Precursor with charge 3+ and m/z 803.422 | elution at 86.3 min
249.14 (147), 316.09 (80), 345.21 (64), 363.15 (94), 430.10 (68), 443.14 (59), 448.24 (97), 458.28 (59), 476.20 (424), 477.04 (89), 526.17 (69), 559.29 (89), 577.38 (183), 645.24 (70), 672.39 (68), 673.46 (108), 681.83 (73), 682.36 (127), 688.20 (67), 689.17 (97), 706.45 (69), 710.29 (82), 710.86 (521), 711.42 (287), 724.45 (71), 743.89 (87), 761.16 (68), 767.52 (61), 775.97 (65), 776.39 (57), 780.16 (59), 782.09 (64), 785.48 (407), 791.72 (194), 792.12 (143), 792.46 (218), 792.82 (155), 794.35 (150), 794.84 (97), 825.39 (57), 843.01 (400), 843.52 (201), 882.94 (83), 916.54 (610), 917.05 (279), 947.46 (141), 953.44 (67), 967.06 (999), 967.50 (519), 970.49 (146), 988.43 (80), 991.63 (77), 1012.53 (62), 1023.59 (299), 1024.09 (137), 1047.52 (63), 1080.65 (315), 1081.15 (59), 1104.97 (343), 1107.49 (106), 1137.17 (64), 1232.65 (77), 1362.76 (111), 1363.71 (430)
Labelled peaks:
710.86  y(14)++
792.46  y(15)++ +Y
843.01  y(16)++ +T
916.54  y(17)++ +F
967.06  y(18)++ +T
645.24  y(18)+++
1023.59  y(19)++ +I
1080.65  y(20)++ +N
249.14  b(2) +M[+15.9949]T
363.15  b(3) +N
476.20  b(4) +I
577.38  b(5) +T
724.45  b(6) +F
825.39  b(7) +T
988.43  b(8) +Y
345.21  b(3)-H2O
458.28  b(4)-H2O
559.29  b(5)-H2O
706.45  b(6)-H2O
448.24  a(4)
970.49  y(9) or b(8)-H2O
477.04  b(4) M+1
Potential peptides:
- M[+15.9949]TNITFTYPGAPKPQLTGVTVR | 90%
Theoretical neutral mass: 2407.2570 Da
Bond coverage: 7 of 21
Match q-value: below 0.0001
Measured neutral mass: 2407.244 Da
Residues whose order the peaks leave open: M1-T2, P9-R22

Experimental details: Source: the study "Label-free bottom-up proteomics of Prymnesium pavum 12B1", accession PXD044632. Derived from Prymnesium parvum. Recorded for this sample: strain: 12B1; material: lyophilized cell pellet; extract: tryptic peptides (urea/SDS lysate). The protease used was trypsin. Acquisition details: instrument Orbitrap Fusion, fragmentation CID. Fragment tolerance: 0.5 m/z.